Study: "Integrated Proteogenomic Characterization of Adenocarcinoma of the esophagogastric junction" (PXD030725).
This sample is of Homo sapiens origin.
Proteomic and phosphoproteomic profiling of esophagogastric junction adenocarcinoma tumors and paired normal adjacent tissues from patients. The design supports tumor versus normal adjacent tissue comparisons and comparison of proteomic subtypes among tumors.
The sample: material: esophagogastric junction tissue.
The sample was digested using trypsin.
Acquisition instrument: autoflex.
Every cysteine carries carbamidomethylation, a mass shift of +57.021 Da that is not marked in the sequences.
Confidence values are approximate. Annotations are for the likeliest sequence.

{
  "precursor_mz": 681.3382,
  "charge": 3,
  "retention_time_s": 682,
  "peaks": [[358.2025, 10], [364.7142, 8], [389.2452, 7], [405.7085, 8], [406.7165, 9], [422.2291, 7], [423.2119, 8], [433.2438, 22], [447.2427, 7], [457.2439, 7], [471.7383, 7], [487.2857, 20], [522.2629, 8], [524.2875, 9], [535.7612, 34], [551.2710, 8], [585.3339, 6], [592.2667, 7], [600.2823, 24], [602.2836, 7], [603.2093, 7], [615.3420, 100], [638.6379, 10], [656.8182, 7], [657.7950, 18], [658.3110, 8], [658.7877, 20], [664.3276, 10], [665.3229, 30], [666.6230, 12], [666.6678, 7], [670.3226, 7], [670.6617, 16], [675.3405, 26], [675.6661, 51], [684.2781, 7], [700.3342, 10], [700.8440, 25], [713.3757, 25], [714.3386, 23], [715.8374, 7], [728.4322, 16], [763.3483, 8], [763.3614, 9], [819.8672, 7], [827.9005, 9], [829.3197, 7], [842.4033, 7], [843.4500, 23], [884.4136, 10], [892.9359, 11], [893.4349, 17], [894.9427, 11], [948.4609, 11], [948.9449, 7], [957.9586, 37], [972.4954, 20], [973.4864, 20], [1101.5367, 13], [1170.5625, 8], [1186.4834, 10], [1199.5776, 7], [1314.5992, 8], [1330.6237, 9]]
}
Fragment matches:
y3	389.2452
y5	615.3420
y6	728.4322
y6++	364.7142
y7	843.4500
y7++	422.2291
y8	972.4954
y9	1101.5367
y9++	551.2710
y11++	665.3229
y14++	842.4033
y15++	892.9359
y16+++	638.6379
b4	487.2857
b6	713.3757
b9++	535.7612
b10	1199.5776
b10++	600.2823
b11	1314.5992
b11++	657.7950
b12++	714.3386
b15++	884.4136
b16++	948.4609
y11-NH3++	656.8182
y16-NH3++	948.9449
p-H2O+++	675.3405
p-NH3+++	675.6661
y15++ 13C	893.4349
Best hit: KETKPEPMEEDLPENKK - very high, 99%
Elemental formula: C87H144N22O32S
Error: -5.4 ppm
Intensity explained: 59%
Neutral mass: 2040.993 Da
Stretches of unproven order: P5-E6, P7-M8, P13-E14